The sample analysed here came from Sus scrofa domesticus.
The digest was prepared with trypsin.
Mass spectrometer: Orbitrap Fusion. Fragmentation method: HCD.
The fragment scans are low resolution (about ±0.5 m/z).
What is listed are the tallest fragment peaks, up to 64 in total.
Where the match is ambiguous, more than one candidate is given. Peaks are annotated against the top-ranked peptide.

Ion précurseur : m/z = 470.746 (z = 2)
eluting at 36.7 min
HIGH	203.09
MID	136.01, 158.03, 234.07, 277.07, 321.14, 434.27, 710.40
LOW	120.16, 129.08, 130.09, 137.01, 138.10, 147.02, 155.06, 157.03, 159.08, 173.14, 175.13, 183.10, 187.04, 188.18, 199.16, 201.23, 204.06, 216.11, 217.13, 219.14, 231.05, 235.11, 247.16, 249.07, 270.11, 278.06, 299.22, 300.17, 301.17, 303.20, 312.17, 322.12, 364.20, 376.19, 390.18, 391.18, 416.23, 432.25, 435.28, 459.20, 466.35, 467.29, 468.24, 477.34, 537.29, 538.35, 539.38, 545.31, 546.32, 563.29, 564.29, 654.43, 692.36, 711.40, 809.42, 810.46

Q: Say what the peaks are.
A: 120.16 is F immonium, 129.08 is y1-18, 147.02 is y1, 203.09 is a2, 216.11 is y2-18, 231.05 is b2, 234.07 is y2, 303.20 is y3-18, 321.14 is y3, 416.23 is y4-18, 434.27 is y4, 435.28 is y4 M+1, 545.31 is y5-18, 563.29 is y5, 564.29 is y5 M+1, 692.36 is y6-18, 710.40 is y6, 711.40 is y6 M+1, 809.42 is y7, 810.46 is y7 M+1

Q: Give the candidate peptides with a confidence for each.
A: MVFELSSK (confidence 99%)

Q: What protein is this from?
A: Glutathione S-transferase omega-1 (GSTO1, Q9N1F5), residues 115 to 122 (shared; other genes: 9).